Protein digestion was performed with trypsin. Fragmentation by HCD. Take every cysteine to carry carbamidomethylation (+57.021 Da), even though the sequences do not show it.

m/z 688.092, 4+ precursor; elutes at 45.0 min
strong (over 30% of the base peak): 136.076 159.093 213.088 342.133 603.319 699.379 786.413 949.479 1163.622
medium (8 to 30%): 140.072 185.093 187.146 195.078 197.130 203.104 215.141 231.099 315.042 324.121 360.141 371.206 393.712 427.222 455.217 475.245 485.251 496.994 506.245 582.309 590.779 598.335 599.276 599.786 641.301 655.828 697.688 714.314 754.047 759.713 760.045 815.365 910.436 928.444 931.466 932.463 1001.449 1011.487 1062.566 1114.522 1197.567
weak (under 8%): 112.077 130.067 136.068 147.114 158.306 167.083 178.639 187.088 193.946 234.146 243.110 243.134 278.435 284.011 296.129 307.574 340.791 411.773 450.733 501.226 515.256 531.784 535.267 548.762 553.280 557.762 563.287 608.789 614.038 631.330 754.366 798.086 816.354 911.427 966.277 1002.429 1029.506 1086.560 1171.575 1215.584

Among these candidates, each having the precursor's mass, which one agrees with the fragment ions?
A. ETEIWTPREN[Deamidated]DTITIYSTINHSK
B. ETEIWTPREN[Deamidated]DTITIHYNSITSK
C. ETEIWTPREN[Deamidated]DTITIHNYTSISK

Answer: A
Matching the b and y ions to the spectrum gives 18 for A, 12 for B and 12 for C.

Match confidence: 98%
Assigned peaks: immonium Y at 136.08; y1+ at 147.11; immonium W at 159.09; int. TI-CO at 187.15; int. TI-H2O at 197.13; a2+ at 203.10; b2-H2O+ at 213.09; int. TI at 215.14; b2+ at 231.10; y2+ at 234.15; int. EI at 243.13; b3-H2O+ at 342.13; b3+ at 360.14; y3+ at 371.21; y7++ at 393.71; b4-H2O+ at 455.22; y8++ at 475.25; y4+ at 485.25; y9++ at 531.78; y10++ at 582.31; y5+ at 598.34; b5-H2O+ at 641.30; y22++++ at 655.83; y18+++ at 697.69; y6+ at 699.38; int. PREN[Deamidated]DT at 714.31; y19+++ at 759.71; y19+++ iso1 at 760.05; y7+ at 786.41; y8-H2O+ at 931.47; y8-NH3+ at 932.46; y8+ at 949.48; y9+ at 1062.57; y10+ at 1163.62